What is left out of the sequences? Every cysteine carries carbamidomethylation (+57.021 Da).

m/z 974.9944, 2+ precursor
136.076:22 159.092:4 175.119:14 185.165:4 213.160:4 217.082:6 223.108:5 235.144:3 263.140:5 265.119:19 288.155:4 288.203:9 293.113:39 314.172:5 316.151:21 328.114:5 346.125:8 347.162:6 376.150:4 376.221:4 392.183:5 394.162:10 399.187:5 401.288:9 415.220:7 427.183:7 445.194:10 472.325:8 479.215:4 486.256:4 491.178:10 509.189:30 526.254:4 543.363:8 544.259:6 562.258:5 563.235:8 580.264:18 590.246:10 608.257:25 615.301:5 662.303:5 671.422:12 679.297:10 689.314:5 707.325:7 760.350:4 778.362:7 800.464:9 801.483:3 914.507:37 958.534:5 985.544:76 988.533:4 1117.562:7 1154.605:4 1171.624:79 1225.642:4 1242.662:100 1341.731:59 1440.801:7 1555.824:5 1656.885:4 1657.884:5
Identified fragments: 136.076: Imm-Y; 159.092: Imm-W; 175.119: y1; 217.082: int. TD; 265.119: a2; 288.203: y2; 293.113: b2; 314.172: int. DVV; 316.151: int. TDV; 328.114: int. ETD-H2O; 346.125: int. ETD; 376.150: b3-H2O; 394.162: b3; 401.288: y3; 415.220: int. TDVV; 445.194: int. ETDV; 472.325: y4; 491.178: b4-H2O; 509.189: b4; 543.363: y5; 580.264: a5; 590.246: b5-H2O; 608.257: b5; 671.422: y6; 689.314: b6-H2O; 707.325: b6; 760.350: b7-H2O; 778.362: b7; 800.464: y7; 914.507: y8; 985.544: y9; 1154.605: y10-NH3; 1171.624: y10; 1225.642: y11-NH3; 1242.662: y11; 1341.731: y12; 1440.801: y13; 1555.824: y14; 1656.885: y15; 1657.884: y15 isotope
Top hit: YETDVVAWANEQAALLR - very high
Chemical formula: C87H133N23O28 | Precursor mass error: +2.7 ppm | Intensity explained: 86% | Bonds covered: 15 of 16 | Measured neutral mass: 1947.974 Da | Stretches of unproven order: Y1-E2

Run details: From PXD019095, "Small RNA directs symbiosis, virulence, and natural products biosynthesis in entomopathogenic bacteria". organism=Photorhabdus laumondii. The protease here was trypsin. Data were collected on Q Exactive.